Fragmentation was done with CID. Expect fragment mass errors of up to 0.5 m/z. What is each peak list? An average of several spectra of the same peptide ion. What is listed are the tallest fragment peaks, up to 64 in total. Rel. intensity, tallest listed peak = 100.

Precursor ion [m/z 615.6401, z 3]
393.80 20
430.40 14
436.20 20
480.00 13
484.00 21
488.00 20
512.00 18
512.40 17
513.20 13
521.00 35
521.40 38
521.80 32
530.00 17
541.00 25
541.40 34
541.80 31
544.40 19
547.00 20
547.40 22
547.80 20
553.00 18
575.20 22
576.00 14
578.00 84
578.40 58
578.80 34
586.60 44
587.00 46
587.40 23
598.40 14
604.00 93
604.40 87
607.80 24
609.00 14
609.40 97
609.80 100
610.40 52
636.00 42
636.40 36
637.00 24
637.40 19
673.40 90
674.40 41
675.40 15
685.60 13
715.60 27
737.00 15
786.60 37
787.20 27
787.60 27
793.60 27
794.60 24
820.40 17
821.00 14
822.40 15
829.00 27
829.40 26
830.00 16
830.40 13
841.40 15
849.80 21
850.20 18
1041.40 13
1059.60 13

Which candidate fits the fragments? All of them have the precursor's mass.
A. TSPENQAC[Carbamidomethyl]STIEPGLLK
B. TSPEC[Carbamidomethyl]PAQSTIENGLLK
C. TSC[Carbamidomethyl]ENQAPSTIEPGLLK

Option B: TSPEC[Carbamidomethyl]PAQSTIENGLLK. The b and y ion matches total 4 for A, 12 for B and 3 for C.

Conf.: 99%
Peaks accounted for:
430.40  y4+
436.20  b8++
480.00  b9++
488.00  y9++
521.40  b10-H2O++
544.40  y5+
575.20  b5+
578.00  b11-H2O++
587.00  b11++
609.80  p-H2O+++
636.00  y12++
673.40  y6+
674.40  y6+ iso1
737.00  b14++
786.60  y7+
793.60  b15++
829.00  y15++
850.20  b16++
1059.60  b10+